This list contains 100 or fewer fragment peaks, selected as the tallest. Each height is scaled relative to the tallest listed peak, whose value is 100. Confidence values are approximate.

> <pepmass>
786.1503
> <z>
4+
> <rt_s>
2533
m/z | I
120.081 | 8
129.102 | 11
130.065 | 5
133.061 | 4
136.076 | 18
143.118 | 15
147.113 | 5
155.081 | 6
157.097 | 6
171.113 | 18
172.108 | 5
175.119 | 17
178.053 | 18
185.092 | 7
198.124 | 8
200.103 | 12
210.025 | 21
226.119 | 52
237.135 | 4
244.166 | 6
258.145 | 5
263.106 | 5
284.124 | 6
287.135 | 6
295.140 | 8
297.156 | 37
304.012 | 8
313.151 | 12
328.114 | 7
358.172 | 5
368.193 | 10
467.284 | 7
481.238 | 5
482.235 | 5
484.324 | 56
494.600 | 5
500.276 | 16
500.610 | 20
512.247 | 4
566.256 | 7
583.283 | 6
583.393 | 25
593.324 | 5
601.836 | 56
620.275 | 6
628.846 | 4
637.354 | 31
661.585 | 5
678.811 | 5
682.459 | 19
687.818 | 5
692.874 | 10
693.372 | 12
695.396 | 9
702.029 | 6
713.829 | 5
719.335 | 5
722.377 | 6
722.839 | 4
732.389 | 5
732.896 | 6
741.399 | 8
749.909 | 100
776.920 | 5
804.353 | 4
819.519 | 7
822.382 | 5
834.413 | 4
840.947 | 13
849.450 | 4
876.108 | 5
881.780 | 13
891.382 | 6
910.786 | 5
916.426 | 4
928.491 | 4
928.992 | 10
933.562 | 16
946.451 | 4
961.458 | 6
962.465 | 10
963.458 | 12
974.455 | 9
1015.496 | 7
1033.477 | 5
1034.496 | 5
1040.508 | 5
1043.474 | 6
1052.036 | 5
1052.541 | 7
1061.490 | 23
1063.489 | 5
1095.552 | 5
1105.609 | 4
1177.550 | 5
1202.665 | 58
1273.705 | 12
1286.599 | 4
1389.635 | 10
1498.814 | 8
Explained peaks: 143.118: a2; 155.081: internal-GP; 157.097: internal-PS-CO; 171.113: b2; 172.108: internal-AQ-CO; 175.119: y1; 185.092: internal-PS; 198.124: internal-PQ-CO; 200.103: internal-AQ; 226.119: internal-PQ; 237.135: internal-HV; 258.145: b3; 287.135: internal-QSA; 295.140: internal-SPQ-H2O; 297.156: b4-H2O; 313.151: internal-SPQ; 358.172: internal-SAQA; 368.193: internal-AQAP; 467.284: y8^2+; 481.238: b6-H2O; 484.324: y4; 500.276: y14^3+; 500.610: y14^3+ M+1; 512.247: internal-PQSAQ; 566.256: internal-PQAPGD; 583.283: internal-PQSAQA; 583.393: y5; 593.324: y11-NH3^2+; 601.836: y11^2+; 620.275: internal-PGDNHV; 628.846: y12-NH3^2+; 637.354: y12^2+; 682.459: y6; 692.874: y13-NH3^2+; 693.372: y13-NH3^2+ M+1; 741.399: y14-NH3^2+; 749.909: y14^2+; 776.920: y15-NH3^2+; 804.353: b9; 819.519: y7; 840.947: y16-NH3^2+; 849.450: y16^2+; 881.780: y26^3+; 910.786: y27^3+; 928.491: y18^2+; 928.992: y18^2+ M+1; 933.562: y8; 974.455: b11; 1043.474: b12-H2O; 1061.490: b12; 1105.609: y10; 1202.665: y11; 1273.705: y12; 1286.599: b14; 1498.814: y14
Ranking:
1. VASGPSPGEGISPQSAQAPQAPGDNHVVPVLR, carrying a sodium ion in place of a proton (+21.982 Da) at an undetermined site, probable
Protein's organism: Homo sapiens | Measured neutral mass: 3140.572 Da

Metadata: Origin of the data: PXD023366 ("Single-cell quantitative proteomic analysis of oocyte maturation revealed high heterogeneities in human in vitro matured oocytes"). Organism of origin: Homo sapiens. Sample conditions: material: oocyte (single cell); time: metaphase II; treatment: in vivo maturation. Proteins were subjected to digestion with trypsin. Acquisition details: instrument Q Exactive HF, fragmentation HCD.